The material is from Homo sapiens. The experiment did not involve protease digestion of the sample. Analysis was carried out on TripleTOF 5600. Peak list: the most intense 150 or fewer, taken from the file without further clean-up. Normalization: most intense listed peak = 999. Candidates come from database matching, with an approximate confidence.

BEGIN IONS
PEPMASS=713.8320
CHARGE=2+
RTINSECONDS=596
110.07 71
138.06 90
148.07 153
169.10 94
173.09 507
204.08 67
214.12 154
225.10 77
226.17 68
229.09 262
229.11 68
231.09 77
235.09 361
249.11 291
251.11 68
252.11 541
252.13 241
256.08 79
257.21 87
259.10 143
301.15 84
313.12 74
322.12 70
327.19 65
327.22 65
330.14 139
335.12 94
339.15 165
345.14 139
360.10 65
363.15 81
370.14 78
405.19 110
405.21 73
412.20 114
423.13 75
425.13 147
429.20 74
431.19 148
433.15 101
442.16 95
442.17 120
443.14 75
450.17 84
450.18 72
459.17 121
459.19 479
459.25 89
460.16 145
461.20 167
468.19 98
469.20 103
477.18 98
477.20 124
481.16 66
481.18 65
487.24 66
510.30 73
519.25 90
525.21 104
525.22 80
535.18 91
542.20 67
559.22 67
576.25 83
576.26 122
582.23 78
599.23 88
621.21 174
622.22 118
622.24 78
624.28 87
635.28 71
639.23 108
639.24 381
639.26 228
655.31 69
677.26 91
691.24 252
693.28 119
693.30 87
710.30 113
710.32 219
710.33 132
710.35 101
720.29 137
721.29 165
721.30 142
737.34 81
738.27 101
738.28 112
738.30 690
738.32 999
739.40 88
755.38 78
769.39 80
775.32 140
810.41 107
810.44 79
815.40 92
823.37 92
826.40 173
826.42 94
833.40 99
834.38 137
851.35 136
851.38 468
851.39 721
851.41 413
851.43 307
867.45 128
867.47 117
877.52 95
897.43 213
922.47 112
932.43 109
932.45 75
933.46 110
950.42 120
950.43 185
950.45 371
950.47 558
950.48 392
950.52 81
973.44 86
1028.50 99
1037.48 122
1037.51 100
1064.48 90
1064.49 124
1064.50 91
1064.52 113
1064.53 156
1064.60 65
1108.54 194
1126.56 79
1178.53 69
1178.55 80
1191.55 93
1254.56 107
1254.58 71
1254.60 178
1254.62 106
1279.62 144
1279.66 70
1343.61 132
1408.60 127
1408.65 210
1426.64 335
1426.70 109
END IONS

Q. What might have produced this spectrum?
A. NHSEGGGVIVNNTE
Chance of being right: 90%
Alternative assignments: -

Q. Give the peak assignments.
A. 148.07 [y1], 249.11 [y2], 363.15 [y3], 477.20 [y4], 576.26 [y5], 252.11 [b2], 339.15 [b3], 468.19 [b4], 525.21 [b5], 582.23 [b6], 639.24 [b7], 738.32 [b8], 851.39 [b9], 950.47 [b10], 1064.50 [b11], 1178.55 [b12], 1279.62 [b13], 231.09 [y2-H2O], 345.14 [y3-H2O], 459.17 [y4-H2O], 460.16 [y4-NH3], 559.22 [y5-NH3], 235.09 [b2-NH3], 322.12 [b3-NH3], 450.18 [b4-H2O], 622.22 [b7-NH3], 720.29 [b8-H2O], 721.29 [b8-NH3], 833.40 [b9-H2O], 834.38 [b9-NH3], 932.43 [b10-H2O], 933.46 [b10-NH3], 710.33 [a8], 922.47 [a10], 214.12 [internal GGV], 330.14 [internal NNT], 429.20 [internal VNNT], 110.07 [imm H]

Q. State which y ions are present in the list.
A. y1, y2, y3, y4 and y5.